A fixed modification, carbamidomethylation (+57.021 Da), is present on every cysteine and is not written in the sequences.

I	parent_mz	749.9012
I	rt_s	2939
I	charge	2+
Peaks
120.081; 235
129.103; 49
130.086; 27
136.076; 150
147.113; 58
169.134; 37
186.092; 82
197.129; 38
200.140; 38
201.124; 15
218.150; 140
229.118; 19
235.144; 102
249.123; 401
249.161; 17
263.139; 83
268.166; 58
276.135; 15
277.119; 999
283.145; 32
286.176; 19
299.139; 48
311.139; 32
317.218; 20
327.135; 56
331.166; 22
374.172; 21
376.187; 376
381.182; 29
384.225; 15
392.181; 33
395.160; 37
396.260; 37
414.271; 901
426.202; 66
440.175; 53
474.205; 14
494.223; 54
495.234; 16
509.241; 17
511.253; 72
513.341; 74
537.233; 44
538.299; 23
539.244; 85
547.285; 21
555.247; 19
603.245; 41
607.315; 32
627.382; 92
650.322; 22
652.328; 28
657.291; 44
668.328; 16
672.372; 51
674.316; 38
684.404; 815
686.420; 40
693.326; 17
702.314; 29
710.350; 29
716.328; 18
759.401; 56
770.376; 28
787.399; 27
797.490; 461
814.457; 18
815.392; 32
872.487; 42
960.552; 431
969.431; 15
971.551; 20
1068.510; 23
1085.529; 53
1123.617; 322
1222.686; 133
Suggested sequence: FQ(+0.98)VYYLGNVPVAK
Reliability: near certain, 99%
Modifications: deamidation on Q2
Error: +0.7 ppm
Protein: Amyloid beta precursor protein binding family B member 1 (APBB1, O00213)
Protein positions: 543-555
Protein's organism: Homo sapiens
Measured neutral mass: 1497.788 Da
Residues the ladder does not order: F1-Q2
Peak labels:
immonium F: 120.081
y1-H2O: 129.103
y1-NH3: 130.086
immonium Y: 136.076
y1: 147.113
internal-VP-CO: 169.134
internal-VP: 197.129
y2-H2O: 200.140
y2-NH3: 201.124
y2: 218.150
internal-Q(+0.98)V: 229.118
internal-VY-CO: 235.144
a2: 249.123
internal-VY: 263.139
internal-PVA: 268.166
b2: 277.119
internal-YY-CO: 299.139
y3: 317.218
internal-YY: 327.135
b3: 376.187
internal-LGNV: 384.225
internal-Q(+0.98)VY: 392.181
y4-H2O: 396.260
y4: 414.271
internal-VYY: 426.202
y5: 513.341
internal-Q(+0.98)VYY: 555.247
y6: 627.382
a5: 674.316
y7: 684.404
b5: 702.314
a6: 787.399
y8: 797.490
b6: 815.392
y9: 960.552
b8-NH3: 969.431
b9-NH3: 1068.510
b9: 1085.529
y10: 1123.617
y11: 1222.686

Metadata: The sample was sourced from Homo sapiens. The peptides result from digestion with trypsin. Acquired with HCD fragmentation.